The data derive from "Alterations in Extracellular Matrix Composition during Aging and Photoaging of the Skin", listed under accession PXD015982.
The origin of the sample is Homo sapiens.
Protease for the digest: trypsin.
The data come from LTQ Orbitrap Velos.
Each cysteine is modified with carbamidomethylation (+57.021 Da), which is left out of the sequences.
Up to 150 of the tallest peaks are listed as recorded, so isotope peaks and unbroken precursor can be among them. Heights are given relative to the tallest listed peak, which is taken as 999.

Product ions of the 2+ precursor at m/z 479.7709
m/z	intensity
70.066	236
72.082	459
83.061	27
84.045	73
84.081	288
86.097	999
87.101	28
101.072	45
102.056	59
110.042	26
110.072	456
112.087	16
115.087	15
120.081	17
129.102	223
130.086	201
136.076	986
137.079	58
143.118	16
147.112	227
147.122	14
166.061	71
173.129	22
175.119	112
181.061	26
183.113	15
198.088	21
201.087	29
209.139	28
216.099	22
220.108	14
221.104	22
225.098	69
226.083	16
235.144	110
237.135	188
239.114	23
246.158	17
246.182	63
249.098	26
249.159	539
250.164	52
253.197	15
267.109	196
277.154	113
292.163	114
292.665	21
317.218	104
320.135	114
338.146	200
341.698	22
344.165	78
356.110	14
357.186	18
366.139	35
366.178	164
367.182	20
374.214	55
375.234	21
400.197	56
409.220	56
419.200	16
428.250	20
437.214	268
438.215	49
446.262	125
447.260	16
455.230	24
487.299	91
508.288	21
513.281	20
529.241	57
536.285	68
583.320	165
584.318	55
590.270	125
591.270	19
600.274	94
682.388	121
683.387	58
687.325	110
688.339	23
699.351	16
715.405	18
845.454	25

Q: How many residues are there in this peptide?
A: The peptide has 8 residues.

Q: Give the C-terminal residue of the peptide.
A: Lysine, i.e. K.

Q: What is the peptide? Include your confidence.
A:
1. LYVHEAVK 99%

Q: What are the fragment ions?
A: 147.112: y1 +K, 246.182: y2 +V, 317.218: y3 +A, 446.262: y4 +E, 583.320: y5 +H, 292.163: y5^2+, 682.388: y6 +V, 341.698: y6^2+, 845.454: y7 +Y, 277.154: b2 +LY, 513.281: b4 +VH, 357.186: b6^2+ +EA, 129.102: y1-18, 130.086: y1-17, 428.250: y4-18, 249.159: a2, 201.087: int. EA, 209.139: int. VH-28, 237.135: int. VH, 239.114: int. HE-28, 249.098: int. HE-18, 267.109: int. HE, 320.135: int. HEA-18, 338.146: int. HEA, 366.178: int. VHE, 400.197: int. YVH, 437.214: int. VHEA, 529.241: int. YVHE, 72.082: immonium V, 84.045: immonium E-18, 84.081: immonium K-17, 86.097: immonium L/I, 102.056: immonium E, 110.072: immonium H, 136.076: immonium Y, 87.101: immonium L/I 13C, 137.079: immonium Y 13C, 250.164: a2 13C, 292.665: y5^2+ 13C, 367.182: int. VHE 13C, 438.215: int. VHEA 13C, 584.318: y5 13C, 683.387: y6 13C

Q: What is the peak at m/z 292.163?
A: The ion y5^2+ accounts for m/z 292.163: the last 5 residues (HEAVK), charge 2+.

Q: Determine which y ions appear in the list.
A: y1, y2, y3, y4, y5, y6 and y7.